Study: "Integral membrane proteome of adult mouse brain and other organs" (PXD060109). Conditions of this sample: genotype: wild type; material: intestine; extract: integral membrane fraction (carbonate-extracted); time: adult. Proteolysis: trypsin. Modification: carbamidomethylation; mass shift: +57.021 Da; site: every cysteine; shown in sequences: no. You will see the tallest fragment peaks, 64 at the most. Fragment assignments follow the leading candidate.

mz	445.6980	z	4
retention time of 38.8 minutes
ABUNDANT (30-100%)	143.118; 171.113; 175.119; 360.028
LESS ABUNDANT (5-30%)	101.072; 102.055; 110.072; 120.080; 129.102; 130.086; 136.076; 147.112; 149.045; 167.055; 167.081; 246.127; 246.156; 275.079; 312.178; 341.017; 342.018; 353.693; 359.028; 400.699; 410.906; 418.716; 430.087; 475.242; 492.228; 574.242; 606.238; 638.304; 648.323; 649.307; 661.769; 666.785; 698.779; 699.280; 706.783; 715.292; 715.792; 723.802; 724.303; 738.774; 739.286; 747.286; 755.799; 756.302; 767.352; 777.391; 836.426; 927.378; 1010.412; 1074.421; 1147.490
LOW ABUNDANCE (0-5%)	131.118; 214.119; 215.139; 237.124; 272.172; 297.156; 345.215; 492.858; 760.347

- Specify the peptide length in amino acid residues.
  Number of residues: 14.

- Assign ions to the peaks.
  Imm-Q (101.072); Imm-E (102.055); Imm-H (110.072); Imm-Y (136.076); a2 (143.118); b2 (171.113); y1 (175.119); y2 (312.178); y3 (475.242); y8-CH4SO^2 (574.242); y8^2 (606.238); y4 (638.304); y10-CH4SO^2 (666.785); y10^2 (698.779); y10^2+i (699.280); y11-CH4SO^2 (723.802); y11-CH4SO^2+i (724.303); y11-NH3^2 (747.286); y11^2 (755.799); y11^2+i (756.302); y5 (767.352); y6 (927.378); y7-CH4SO (1010.412); y7 (1074.421)

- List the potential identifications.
  VAVNGQHM[Oxidation]CEYYHR
Probability: 99%

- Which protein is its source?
  Galectin-9 (Lgals9, O08573), residues 317 to 330.